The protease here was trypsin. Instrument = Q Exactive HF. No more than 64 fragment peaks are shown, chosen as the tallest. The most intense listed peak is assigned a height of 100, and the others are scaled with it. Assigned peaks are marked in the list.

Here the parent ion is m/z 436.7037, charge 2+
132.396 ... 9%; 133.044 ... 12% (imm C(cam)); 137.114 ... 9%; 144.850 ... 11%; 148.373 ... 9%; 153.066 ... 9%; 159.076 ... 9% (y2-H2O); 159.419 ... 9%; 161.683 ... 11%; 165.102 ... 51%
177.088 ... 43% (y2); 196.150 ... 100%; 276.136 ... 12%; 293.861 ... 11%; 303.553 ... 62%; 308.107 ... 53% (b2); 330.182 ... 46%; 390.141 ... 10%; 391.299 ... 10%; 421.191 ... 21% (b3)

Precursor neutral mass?
In daltons, 871.393, from (m/z − 1.00728) × 2.

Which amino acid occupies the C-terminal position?
Alanine (A).

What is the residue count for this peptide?
7 amino acid residues.

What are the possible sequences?
FC[+57.0215]LFQSA
Confidence: 90%

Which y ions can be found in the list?
y2.

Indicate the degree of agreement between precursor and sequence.
The m/z calculates to 436.7022, so the error is +3.5 ppm.

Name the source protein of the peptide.
Serotransferrin (TF, P27425), residues 646 to 652; the same sequence is also encoded elsewhere (other genes: 3).